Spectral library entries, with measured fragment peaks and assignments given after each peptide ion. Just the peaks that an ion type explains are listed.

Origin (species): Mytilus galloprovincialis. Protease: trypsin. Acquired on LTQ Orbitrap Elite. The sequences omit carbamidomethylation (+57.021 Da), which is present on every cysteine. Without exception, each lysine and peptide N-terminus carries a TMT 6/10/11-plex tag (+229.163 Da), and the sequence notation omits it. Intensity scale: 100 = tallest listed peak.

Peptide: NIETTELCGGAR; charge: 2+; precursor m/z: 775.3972
102.054;10 (imm. E)
133.043;7 (imm. C(cam))
158.092;15 (y1-NH3)
175.119;32 (y1)
229.129;8 (y2-NH3)
230.170;100 (cleaved tag)
275.081;16 (int. CGG)
286.151;11 (y3-NH3)
316.218;27 (a1)
343.172;10 (y4-NH3)
344.213;74 (b1)
360.198;8 (y4)
429.302;16 (a2)
457.297;29 (b2)
503.201;11 (y5-NH3)
520.229;11 (y5)
586.340;32 (b3)
633.314;30 (y6)
669.377;8 (b4-H2O)
687.385;16 (b4)
788.438;19 (b5)
863.401;12 (y8)
889.476;10 (a6)
899.461;6 (b6-H2O)
917.481;25 (b6)
964.445;26 (y9)
1030.558;12 (b7)
1093.493;30 (y10)
ID confidence: 99%

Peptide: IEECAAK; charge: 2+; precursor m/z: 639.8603
133.043;2 (imm. C(cam))
230.170;100 (cleaved tag)
315.259;20 (a1)
343.254;17 (b1)
376.276;17 (y1)
447.312;13 (y2)
472.296;17 (b2)
518.350;12 (y3)
573.344;7 (a3)
601.339;15 (b3)
678.380;11 (y4)
733.375;13 (a4)
761.370;16 (b4)
804.411;8 (a5)
807.422;10 (y5)
832.405;14 (b5)
875.444;2 (a6)
903.443;7 (b6)
918.450;2 (y6-H2O)
936.465;17 (y6)
1278.712;47 (precursor)
ID confidence: 99%

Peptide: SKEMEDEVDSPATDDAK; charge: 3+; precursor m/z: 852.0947
141.102;14 (int. PA-CO)
169.096;13 (int. PA)
230.169;85 (cleaved tag)
376.273;29 (y1)
385.171;8 (int. PATD)
447.310;60 (y2)
532.295;11 (b5^2)
562.336;36 (y3)
677.363;29 (y4)
778.409;56 (y5)
803.497;9 (b3)
849.447;33 (y6)
946.498;52 (y7)
1033.535;27 (y8)
1148.551;10 (y9)
1178.603;96 (b6)
1307.644;73 (b7)
1521.745;100 (b9)
ID confidence: 99%